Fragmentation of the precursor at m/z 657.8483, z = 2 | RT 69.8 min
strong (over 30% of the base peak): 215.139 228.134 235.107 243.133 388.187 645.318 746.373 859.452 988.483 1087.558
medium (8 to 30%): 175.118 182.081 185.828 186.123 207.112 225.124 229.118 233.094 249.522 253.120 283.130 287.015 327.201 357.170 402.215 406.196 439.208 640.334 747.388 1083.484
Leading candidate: INVELTPDNATK (probable, 90%)
Mass error: -0.5 ppm; Cleavages seen: 4 of 11; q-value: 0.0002; Species: Aquifex aeolicus; Residues whose order the peaks leave open: I1-N2, L5-T6, P7-K12
Peak annotations: y6 645.318, y8 859.452, y9 988.483, y10 1087.558, b2 228.134, b3 327.201

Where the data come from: Source organism: Aquifex aeolicus. Experimental condition: strain: VF5; material: cells; medium: SME mineral medium with thiosulfate under H2/CO2; time: late exponential phase; extract: total protein extract (5% SDS), S-Trap digestion. Digestion protease: trypsin. Spectra were recorded on Q Exactive using HCD fragmentation.